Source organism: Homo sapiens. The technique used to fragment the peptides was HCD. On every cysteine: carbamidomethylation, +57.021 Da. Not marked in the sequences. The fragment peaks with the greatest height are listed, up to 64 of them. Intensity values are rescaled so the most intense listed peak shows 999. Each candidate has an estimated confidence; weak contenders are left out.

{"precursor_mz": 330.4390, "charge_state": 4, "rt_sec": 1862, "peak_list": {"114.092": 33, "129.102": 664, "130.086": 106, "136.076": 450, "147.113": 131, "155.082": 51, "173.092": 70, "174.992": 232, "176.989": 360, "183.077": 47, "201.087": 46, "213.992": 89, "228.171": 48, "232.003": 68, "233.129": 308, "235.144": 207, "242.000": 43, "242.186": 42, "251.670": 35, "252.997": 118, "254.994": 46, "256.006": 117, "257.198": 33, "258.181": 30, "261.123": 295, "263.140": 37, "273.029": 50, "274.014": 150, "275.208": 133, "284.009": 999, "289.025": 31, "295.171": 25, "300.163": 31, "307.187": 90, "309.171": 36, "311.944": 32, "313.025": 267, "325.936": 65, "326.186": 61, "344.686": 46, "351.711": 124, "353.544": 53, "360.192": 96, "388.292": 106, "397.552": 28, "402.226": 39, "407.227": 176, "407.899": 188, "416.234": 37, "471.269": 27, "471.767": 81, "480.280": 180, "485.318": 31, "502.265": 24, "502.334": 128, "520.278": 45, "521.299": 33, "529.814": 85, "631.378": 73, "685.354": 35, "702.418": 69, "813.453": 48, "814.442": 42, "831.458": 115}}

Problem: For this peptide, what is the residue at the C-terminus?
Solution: That is lysine (K).

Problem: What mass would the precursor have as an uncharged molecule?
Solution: 1317.727 Da, calculated as (m/z − 1.00728) × 4.

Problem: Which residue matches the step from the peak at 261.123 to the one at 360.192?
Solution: It works out to 99.069, which fits valine (V) (residue mass 99.068).

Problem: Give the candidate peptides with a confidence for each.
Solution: PYVKEAENLKK
Confidence: near certain

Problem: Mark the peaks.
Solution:
129.10	y1-18
136.08	immonium Y
233.13	a2
261.12	b2
235.14	int(YV-28)
407.90	y10^3
480.28	y8^2
407.23	y7-18^2
275.21	y2
147.11	y1
502.33	y4
351.71	y6^2
831.46	y7
388.29	y3
130.09	y1-17
360.19	b3
307.19	y5-18^2
529.81	y9^2
471.77	y8-17^2
631.38	y5
173.09	int(EA-28)
702.42	y6
325.94	p-18^4
326.19	p-17^4
353.54	y9^3
813.45	y7-18
228.17	int(VK)
183.08	int(EA-18)
201.09	int(EA)
344.69	b6^2
520.28	int(YVKE)
242.19	int(LK)
263.14	int(YV)
416.23	y7^2
309.17	b5^2
251.67	y4^2
257.20	y2-18
521.30	y9-17^2
300.16	b5-18^2
258.18	y2-17

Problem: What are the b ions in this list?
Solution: b2, b3, b5 and b6.